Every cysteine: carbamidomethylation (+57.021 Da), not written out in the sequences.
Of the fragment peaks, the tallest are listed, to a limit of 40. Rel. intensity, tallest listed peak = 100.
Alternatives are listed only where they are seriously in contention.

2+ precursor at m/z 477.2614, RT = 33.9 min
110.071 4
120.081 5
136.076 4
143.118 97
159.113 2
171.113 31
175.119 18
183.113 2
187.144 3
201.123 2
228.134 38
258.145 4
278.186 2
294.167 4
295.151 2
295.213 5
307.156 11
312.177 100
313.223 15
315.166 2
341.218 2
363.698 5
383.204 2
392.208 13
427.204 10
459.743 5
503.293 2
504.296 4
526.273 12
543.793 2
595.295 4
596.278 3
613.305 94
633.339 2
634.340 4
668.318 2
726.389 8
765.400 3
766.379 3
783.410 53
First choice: GLGISVDHR 99%
Modifications: none; Calculated monoisotopic mass: 952.5090 Da; Precursor error: -0.8 ppm; Backbone bonds with an ion: 7 of 8; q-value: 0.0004; Source protein: 60S ribosomal protein L13 (A0A0F7SPD5); Species: Phaffia rhodozyma; Measured neutral mass: 952.508 Da; Residues whose order the peaks leave open: G1-L2
What each peak is: H immonium = 110.071; a2 = 143.118; b2 = 171.113; y1 = 175.119; int IS-H2O = 183.113; int IS = 201.123; b3 = 228.134; int GIS = 258.145; y2-H2O = 294.167; y2-NH3 = 295.151; y5^2 = 307.156; y2 = 312.177; a4 = 313.223; b4 = 341.218; y6^2 = 363.698; y7-H2O^2 = 383.204; y7^2 = 392.208; y3 = 427.204; y4 = 526.273; y5-H2O = 595.295; y5-NH3 = 596.278; y5 = 613.305; y6 = 726.389; y7-H2O = 765.400; y7-NH3 = 766.379; y7 = 783.410

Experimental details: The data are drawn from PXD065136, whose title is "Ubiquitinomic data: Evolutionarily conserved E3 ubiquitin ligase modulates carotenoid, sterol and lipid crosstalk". The sample is from Phaffia rhodozyma. Experimental condition: strain: CBS 6938; genotype: wild type; material: cells; time: 12 h culture; extract: K-ε-GG ubiquitin remnant peptide enrichment. The digest was prepared with trypsin. Run on Q Exactive HF-X, fragmented with HCD.